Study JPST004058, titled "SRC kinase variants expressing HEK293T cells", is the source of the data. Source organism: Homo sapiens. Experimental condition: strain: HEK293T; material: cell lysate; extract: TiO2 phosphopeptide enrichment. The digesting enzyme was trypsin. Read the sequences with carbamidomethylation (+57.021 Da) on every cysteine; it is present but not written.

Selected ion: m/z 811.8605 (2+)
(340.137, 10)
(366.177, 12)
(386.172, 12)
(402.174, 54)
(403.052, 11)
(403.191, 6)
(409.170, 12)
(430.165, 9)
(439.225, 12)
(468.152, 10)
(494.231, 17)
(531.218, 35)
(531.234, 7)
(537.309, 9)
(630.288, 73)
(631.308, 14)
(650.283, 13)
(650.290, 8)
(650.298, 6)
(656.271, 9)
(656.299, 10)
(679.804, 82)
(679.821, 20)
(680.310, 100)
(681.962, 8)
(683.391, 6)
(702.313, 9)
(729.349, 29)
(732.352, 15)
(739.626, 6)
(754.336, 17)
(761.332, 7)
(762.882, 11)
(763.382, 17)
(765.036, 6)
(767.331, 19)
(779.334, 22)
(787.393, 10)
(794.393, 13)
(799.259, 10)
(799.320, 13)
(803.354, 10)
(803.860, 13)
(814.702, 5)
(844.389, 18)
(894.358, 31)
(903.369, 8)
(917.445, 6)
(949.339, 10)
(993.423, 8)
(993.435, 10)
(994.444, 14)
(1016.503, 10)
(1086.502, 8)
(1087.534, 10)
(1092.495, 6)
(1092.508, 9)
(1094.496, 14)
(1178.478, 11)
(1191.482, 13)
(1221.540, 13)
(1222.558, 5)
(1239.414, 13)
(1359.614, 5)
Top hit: TYHEVVDEIY[+79.9663]FK
Est. probability: 99%
Other candidates: none
PTMs: phosphorylation on Y10 | Formula: C73H104N15O25P | Monoisotopic mass: 1621.7065 Da | Cleavages seen: 9 of 11 | From protein: Pre-mRNA-splicing factor 38B (PRPF38B, Q5VTL8) | Organism: Homo sapiens | Stretches of unproven order: Y10-K12
Fragment matches: internal HEV at 366.18, b3 at 402.17, b4 at 531.22, b5 at 630.29, y4 at 650.30, b10-H2O++ at 656.27, y10++ at 679.80, y10++ isotope at 680.31, b6 at 729.35, y11++ at 761.33, p-H3PO4++ at 762.88, p-H3PO4++ isotope at 763.38, y5 at 779.33, p-NH3++ at 803.35, p-NH3++ isotope at 803.86, b7 at 844.39, y6 at 894.36, y7 at 993.44, b9 at 1086.50, y8 at 1092.50, y9 at 1221.54